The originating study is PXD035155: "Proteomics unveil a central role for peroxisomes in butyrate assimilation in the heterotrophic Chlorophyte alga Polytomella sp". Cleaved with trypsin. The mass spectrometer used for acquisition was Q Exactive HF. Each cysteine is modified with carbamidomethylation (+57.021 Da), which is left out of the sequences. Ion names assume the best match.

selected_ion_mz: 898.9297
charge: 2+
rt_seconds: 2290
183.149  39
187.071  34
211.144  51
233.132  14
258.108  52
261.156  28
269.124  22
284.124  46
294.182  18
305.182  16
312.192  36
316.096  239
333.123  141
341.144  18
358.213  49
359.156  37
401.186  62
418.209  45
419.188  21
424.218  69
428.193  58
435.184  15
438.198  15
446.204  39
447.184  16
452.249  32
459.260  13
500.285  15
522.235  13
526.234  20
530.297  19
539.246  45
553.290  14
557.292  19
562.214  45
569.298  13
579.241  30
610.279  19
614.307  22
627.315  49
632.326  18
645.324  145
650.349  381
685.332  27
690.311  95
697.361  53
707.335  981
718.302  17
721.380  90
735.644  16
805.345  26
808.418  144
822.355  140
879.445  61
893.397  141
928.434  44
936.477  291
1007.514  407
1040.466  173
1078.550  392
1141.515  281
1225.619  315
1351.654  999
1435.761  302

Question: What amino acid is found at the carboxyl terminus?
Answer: K, that is, lysine.

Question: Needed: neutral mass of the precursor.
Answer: From (m/z − 1.00728) × 2 we get 1795.845 Da.

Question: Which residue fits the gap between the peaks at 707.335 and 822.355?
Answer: It works out to 115.020, which fits aspartate (D) (residue mass 115.027).

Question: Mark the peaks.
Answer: {"261.156": "y2", "424.218": "y3", "539.246": "y4", "610.279": "y5", "707.335": "y6", "822.355": "y7", "893.397": "y8", "1040.466": "y9", "1141.515": "y10", "1351.654": "y12", "333.123": "b3", "446.204": "b4", "690.311": "y6-NH3", "805.345": "y7-NH3", "438.198": "y8-H2O++", "269.124": "b3-CH4SO", "316.096": "b3-NH3", "428.193": "b4-H2O", "526.234": "b5-NH3", "418.209": "a4", "183.149": "int. LP-CO", "187.071": "int. AD", "211.144": "int. LP", "284.124": "int. ADP", "294.182": "int. PLT-H2O", "312.192": "int. PLT", "435.184": "int. TFAD", "447.184": "int. PADY", "459.260": "int. PLTF", "530.297": "int. PLTFA", "645.324": "int. PLTFAD"}

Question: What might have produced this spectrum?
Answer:
* QGM(ox)LPLTFADPADYNK - 99%

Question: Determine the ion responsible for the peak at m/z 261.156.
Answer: The ion y2 gives the peak at m/z 261.156; it corresponds to the last 2 residues (NK), charge 1+.

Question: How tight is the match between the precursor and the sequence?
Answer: Compared with the calculated m/z (898.9298), the error amounts to -0.1 ppm.

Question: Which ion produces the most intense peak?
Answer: Peak m/z 1351.654 -> y12: the last 12 residues (PLTFADPADYNK), charge 1+.

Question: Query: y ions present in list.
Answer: y2, y3, y4, y5, y6, y7, y8, y9, y10 and y12.